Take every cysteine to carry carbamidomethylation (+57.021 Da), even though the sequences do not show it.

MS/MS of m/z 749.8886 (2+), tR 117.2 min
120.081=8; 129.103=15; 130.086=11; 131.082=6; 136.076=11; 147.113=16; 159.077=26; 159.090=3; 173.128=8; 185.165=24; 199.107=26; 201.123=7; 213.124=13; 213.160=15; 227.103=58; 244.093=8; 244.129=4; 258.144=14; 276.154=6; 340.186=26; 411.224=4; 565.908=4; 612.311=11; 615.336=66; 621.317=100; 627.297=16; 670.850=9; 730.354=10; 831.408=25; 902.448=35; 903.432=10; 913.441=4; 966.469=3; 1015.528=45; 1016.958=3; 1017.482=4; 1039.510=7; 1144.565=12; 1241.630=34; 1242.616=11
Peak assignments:
129.103 y1-H2O+
130.086 y1-NH3+
131.082 a2+
147.113 y1+
159.077 b2+
199.107 internal-PE-CO
227.103 internal-PE
258.144 b3+
276.154 y2+
340.186 internal-PEL
411.224 internal-PELA
612.311 y11-H2O++
615.336 y5+
621.317 y11++
627.297 internal-PELATD
670.850 y12++
730.354 y6+
831.408 y7+
902.448 y8+
1015.528 y9+
1144.565 y10+
1241.630 y11+
Possible peptides:
#1 SAVPELATDPELEK [99%]
Modifications: none | Formula: C65H107N15O25 | Calculated monoisotopic mass: 1497.7563 Da | Explained intensity: 80% | Bonds covered: 10 of 13 | From protein: N(6)-adenosine-methyltransferase catalytic subunit METTL3 (METTL3, Q86U44) | Taxon: Homo sapiens | Neutral mass: 1497.763 Da | Order not shown by the fragments: S1-A2, P10-L12

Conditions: Origin (species): Homo sapiens. Recorded for this sample: material: colorectal tissue, microdissected cells (FFPE); clinical group: cancer. The fragmentation method was HCD.